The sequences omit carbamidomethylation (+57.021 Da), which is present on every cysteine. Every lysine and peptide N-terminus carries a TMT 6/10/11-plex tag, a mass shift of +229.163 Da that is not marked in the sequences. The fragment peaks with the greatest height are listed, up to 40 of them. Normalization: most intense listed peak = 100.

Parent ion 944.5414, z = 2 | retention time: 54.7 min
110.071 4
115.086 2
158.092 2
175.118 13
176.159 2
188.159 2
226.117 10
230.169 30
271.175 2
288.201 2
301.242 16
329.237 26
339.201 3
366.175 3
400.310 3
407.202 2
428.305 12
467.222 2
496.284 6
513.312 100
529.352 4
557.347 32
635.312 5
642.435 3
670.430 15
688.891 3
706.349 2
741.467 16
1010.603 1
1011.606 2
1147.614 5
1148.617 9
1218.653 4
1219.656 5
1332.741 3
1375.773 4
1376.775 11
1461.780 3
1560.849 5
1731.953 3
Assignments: y1 +R at 175.118, y2 +L at 288.201, y4 +PQ at 513.312, y10 at 1147.614, y11 +A at 1218.653, b1 +V at 329.237, b2 +V at 428.305, b3 +E at 557.347, b4 +I at 670.430, b5 +A at 741.467, b8 +PAT at 1010.603, b11 +HLD at 1375.773, y1-17 at 158.092, y2-17 at 271.175, y4-17 at 496.284, a1 at 301.242, a2 at 400.310, a3 at 529.352, a4 at 642.435, internal-PQ at 226.117, internal-PQL at 339.201, internal-HLD at 366.175, internal-PATH at 407.202, internal-THLD at 467.222, internal-PATHLD at 635.312, H immonium at 110.071, cleaved tag at 230.169, b8 iso1 at 1011.606, y11 iso1 at 1219.656
Shortlist: {"VVEIAPATHLDPQLR": "99%"}
Molecular formula: C82[13C]4H143N22[15N]O24
Mass error: -5.2 ppm
Explained intensity: 88%
Bond coverage: 9 of 14
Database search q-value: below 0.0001
Measured neutral mass: 1887.068 Da
Residues the ladder does not order: P6-T8, H9-D11, P12-Q13

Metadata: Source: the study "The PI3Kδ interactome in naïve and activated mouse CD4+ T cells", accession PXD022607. Biological source: Mus musculus. Sample conditions: material: CD4+ T cell blasts; extract: streptavidin affinity purification; mixed: p110δ-AviTag vs control pull-down, unstimulated vs TCR-stimulated. Enzymatic digestion was performed using trypsin. Recorded with HCD fragmentation (instrument: Q Exactive Plus).